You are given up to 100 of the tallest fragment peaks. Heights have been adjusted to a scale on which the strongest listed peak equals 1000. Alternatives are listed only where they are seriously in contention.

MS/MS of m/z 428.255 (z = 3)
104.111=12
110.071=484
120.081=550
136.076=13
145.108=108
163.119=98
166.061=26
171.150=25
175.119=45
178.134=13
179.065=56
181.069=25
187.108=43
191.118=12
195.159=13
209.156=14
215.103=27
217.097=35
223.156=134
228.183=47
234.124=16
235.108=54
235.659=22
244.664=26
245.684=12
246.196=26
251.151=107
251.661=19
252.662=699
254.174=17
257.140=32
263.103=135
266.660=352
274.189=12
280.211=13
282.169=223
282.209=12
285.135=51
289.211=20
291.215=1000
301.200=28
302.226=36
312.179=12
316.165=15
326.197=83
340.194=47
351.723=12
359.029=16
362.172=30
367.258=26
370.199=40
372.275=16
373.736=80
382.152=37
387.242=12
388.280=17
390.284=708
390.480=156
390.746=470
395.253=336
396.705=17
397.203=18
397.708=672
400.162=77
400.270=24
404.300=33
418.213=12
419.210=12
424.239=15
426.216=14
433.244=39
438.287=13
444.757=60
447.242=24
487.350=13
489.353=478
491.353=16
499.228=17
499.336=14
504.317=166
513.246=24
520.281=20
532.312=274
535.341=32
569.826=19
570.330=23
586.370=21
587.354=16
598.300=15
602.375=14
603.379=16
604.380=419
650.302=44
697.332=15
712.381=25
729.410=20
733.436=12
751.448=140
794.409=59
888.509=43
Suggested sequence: [iTRAQ4plex]-HIHFDVVK[iTRAQ4plex] 99%
Modifications: an iTRAQ 4-plex tag on the N-terminus and an iTRAQ 4-plex tag on K8
Formula: C55[13C]6H95N15[15N]2O13
Calculated mass: 1281.7437 Da
Cleavages seen: 7 of 7
Precursor neutral mass: 1281.743 Da
Order not shown by the fragments: none
Peak labels: y1 (291.215) | y2 (390.284) | b5^2 (397.708) | immonium F (120.081) | immonium H (110.071) | y3 (489.353) | y4 (604.380) | b3^2 (266.660) | b2 (395.253) | b3 (532.312) | b1 (282.169) | a3 (504.317) | y5 (751.448) | FD internal (263.103) | IH-CO internal (223.156) | tag ion (145.108) | IH internal (251.151) | HFD internal (400.162) | y6^2 (444.757) | b5 (794.409) | FD-CO internal (235.108) | HF internal (285.135) | b4^2 (340.194) | DV-CO internal (187.108) | y6 (888.509) | HF-CO internal (257.140) | FDV internal (362.172) | DV internal (215.103) | a2 (367.258) | b6^2 (447.242) | IHFD internal (513.246) | y4-H2O (586.370) | a1 (254.174) | HFDV internal (499.228) | y2-H2O (372.275) | y4-NH3 (587.354) | y5-H2O (733.436) | y1-NH3 (274.189)

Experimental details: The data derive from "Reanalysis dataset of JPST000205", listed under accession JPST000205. The biological material was derived from Homo sapiens. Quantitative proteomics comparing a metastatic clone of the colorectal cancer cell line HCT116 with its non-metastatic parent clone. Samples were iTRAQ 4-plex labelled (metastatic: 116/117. Recorded for this sample: strain: HCT116; material: cells; health: colorectal cancer; itraq mix: metastatic clone (116, 117) vs non-metastatic parent clone (114, 115). The peptides result from digestion with trypsin. Mass spectrometer used: LTQ Orbitrap Velos.